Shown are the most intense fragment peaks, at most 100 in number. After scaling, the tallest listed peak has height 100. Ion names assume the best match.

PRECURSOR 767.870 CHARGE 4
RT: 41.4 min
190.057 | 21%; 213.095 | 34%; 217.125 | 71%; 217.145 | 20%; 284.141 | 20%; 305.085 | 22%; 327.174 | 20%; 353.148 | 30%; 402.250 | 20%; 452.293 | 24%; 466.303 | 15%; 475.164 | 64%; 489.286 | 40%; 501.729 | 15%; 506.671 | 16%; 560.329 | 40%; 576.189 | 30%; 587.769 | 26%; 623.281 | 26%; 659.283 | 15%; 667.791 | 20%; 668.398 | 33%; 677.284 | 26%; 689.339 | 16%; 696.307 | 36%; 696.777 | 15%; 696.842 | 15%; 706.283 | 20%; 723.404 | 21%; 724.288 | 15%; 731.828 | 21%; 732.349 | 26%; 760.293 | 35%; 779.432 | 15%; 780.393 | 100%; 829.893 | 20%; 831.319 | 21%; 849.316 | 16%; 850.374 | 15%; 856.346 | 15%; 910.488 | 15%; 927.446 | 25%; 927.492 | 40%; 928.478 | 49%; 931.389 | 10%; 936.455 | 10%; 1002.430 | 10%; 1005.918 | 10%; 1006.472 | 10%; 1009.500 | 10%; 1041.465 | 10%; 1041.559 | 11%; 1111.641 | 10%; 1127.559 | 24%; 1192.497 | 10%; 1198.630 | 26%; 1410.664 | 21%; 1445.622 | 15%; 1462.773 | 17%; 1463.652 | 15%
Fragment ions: y(4) (402.250), y(5) +S (489.286), y(6) +A (560.329), y(7) +Y (723.404), y(8) +G (780.393), y(9) +F (927.446), y(11) +SL (1127.559), y(12) +A (1198.630), y(14) +PD (1410.664), b(12) (1192.497), b(14)^2 +AA (667.791), b(15)^2 +G (696.307), b(16)^2 +A (731.828), b(18)^2 +PV (829.893), y(14)-H2O^2 (696.842), b(8)-NH3 (831.319), b(9)-H2O (931.389), b(10)-H2O (1002.430), b(12)-H2O^2 (587.769), b(13)-H2O^2 (623.281), b(14)-NH3^2 (659.283), b(16)-NH3 (1445.622), b(22)-H2O^2 (1005.918), b(22)-NH3^2 (1006.472)
Sequence: DQDGHGTHTAATAAGAPVPDASLFGYASGVAR [0.90]
Elemental formula: C131H198N40O46 | Calculated monoisotopic mass: 3067.4384 Da | Matched intensity: 41% | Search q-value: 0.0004 | Precursor neutral mass: 3067.451 Da

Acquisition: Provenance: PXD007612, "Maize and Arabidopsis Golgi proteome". Organisms in this study: Arabidopsis thaliana and Zea mays. The protein sample was treated with trypsin for digestion. Source instrument: TripleTOF 5600.